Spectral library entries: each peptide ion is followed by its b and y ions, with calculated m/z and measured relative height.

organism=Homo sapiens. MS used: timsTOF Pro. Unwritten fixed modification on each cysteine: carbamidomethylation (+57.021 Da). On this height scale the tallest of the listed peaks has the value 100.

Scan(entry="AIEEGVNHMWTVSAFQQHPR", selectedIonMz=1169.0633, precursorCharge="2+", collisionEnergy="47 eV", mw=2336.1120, m_z=[272.172, 409.231, 500.235, 537.289, 665.348, 713.346, 812.416, 850.405, 883.453, 970.485, 1069.554, 1167.525, 1170.601, 1356.681], height=[69, 24, 54, 28, 25, 13, 28, 100, 59, 54, 41, 34, 60, 31], assignment=["y2", "y3", "b5", "y4", "y5", "b7", "y6", "b8", "y7", "y8", "y9", "b10", "y10", "y11"])

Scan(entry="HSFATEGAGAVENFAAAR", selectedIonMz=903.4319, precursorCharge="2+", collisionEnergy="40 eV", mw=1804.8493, m_z=[225.098, 372.167, 443.204, 544.251, 649.342, 673.294, 778.384, 801.353, 929.411, 948.490, 1005.511, 1133.570, 1418.634], height=[100, 13, 68, 44, 76, 52, 13, 65, 55, 92, 51, 13, 13], assignment=["b2", "b3", "b4", "b5", "y6", "b6", "y7", "b8", "b10", "y9", "y10", "y12", "b14"])

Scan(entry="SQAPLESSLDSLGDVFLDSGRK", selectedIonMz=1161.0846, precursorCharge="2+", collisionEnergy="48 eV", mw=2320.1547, m_z=[360.235, 447.267, 626.314, 675.378, 921.515], height=[45, 21, 100, 60, 47], assignment=["y3", "y4", "b6", "y6", "y8"])

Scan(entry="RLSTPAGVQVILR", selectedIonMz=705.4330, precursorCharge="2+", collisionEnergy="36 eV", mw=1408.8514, m_z=[288.203, 357.224, 401.287, 458.272, 626.362, 628.414, 683.383, 727.482, 782.452, 784.504, 855.541, 910.510, 952.594, 1009.579, 1053.641, 1140.674, 1253.758], height=[82, 37, 18, 17, 82, 100, 47, 60, 82, 98, 20, 45, 33, 17, 67, 57, 77], assignment=["y2", "b3", "y3", "b4", "b6", "y5", "b7", "y6", "b8", "y7", "y8", "b9", "y9", "b10", "y10", "y11", "y12"])

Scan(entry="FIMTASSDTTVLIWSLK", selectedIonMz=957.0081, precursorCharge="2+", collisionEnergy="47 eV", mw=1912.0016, m_z=[261.160, 347.229, 392.200, 493.248, 533.308, 646.392, 959.592, 1060.640], height=[82, 100, 35, 57, 82, 58, 31, 32], assignment=["b2", "y3", "b3", "b4", "y4", "y5", "y8", "y9"])

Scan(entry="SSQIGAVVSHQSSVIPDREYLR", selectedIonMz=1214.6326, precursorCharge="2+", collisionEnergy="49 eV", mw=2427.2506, m_z=[451.266, 544.273, 736.410, 742.409, 1334.706], height=[100, 52, 54, 63, 57], assignment=["y3", "b6", "y5", "b8", "y11"])

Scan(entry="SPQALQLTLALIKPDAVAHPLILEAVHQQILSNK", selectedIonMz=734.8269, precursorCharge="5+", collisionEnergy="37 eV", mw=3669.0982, m_z=[313.151, 348.188, 384.188, 461.272, 497.272, 533.804, 569.322, 574.356, 625.330, 633.844, 689.427, 690.386, 702.414, 738.414, 746.928, 795.467, 803.470, 830.473, 839.462, 851.996, 952.546, 956.044, 967.532, 1005.578, 1023.583, 1066.600, 1137.637, 1147.137, 1211.184, 1267.726, 1352.294, 1492.848], height=[17, 61, 38, 62, 35, 40, 50, 26, 34, 21, 18, 66, 13, 34, 8, 14, 43, 7, 34, 100, 16, 32, 26, 45, 7, 17, 29, 61, 29, 17, 7, 36], assignment=["b3", "y3", "b4", "y4", "b5", "y9 2+", "y10 2+", "y5", "b6", "y11 2+", "b13 2+", "y12 2+", "y6", "b7", "y13 2+", "b15 2+", "y14 2+", "y7", "b8", "y15 2+", "b9", "y17 2+", "y8", "y18 2+", "b10", "y9", "y10", "y21 2+", "y22 2+", "y23 2+", "b26 2+", "y13"])